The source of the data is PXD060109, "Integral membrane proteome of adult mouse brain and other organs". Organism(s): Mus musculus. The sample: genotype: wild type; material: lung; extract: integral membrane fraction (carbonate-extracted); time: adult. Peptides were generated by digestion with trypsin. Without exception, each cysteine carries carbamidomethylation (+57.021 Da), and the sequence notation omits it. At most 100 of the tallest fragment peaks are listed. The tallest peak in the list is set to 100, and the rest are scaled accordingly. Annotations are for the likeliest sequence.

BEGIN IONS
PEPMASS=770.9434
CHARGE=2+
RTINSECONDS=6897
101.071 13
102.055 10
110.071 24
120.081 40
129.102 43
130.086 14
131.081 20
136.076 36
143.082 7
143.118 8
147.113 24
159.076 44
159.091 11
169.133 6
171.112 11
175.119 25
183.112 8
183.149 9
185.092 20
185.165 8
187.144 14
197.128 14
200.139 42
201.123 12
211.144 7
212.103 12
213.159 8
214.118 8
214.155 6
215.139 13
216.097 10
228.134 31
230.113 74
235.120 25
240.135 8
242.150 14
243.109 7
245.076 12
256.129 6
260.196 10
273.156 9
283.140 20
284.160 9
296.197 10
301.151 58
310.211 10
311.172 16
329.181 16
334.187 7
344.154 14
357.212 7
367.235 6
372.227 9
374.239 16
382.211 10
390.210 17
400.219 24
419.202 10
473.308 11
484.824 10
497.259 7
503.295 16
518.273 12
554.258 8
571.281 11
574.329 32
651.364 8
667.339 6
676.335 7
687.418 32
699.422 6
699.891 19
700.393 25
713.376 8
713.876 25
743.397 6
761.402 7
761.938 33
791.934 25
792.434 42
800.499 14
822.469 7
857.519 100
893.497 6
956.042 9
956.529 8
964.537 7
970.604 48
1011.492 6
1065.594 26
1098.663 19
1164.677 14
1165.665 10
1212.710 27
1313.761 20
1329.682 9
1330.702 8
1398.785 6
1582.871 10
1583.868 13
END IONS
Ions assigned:
- 175.119: y(1) +R
- 390.210: y(3) +NT
- 503.295: y(4) +I
- 574.329: y(5) +A
- 687.418: y(6) +L
- 800.499: y(7) +L
- 857.519: y(8) +G
- 970.604: y(9) +L
- 1098.663: y(10) +Q
- 1212.710: y(11) +N
- 1313.761: y(12) +T
- 228.134: b(2) +NL
- 329.181: b(3) +T
- 571.281: b(5) +NQ
- 311.172: b(3)-H2O
- 554.258: b(5)-NH3
- 667.339: b(6)-NH3
- 200.139: a(2)
- 761.938: prec-H2O 2+
- 344.154: int TNQ
- 101.071: Q immonium
Candidate: NLTNQLGLLAINTR
Chance of being right: 99%
PTMs: none
Precursor error: -0.7 ppm
Matched intensity: 32%
Bonds covered: 11 of 13
From protein: Myeloperoxidase (Mpo, P11247)
Organism: Mus musculus
Measured neutral mass: 1539.872 Da
Residues whose order the peaks leave open: N1-L2, N12-T13
Likely co-fragmented peptide: SAAAVLTIPSPHVTAAYSVVNLK/3 at m/z 770.43, with y(1) 147.113, b(2) 159.076, b(3) 230.113, y(2) 260.196, b(4) 301.151, y(3) 374.239, b(5) 400.219, y(4) 473.308, y(7) 822.469, y(10) 1065.594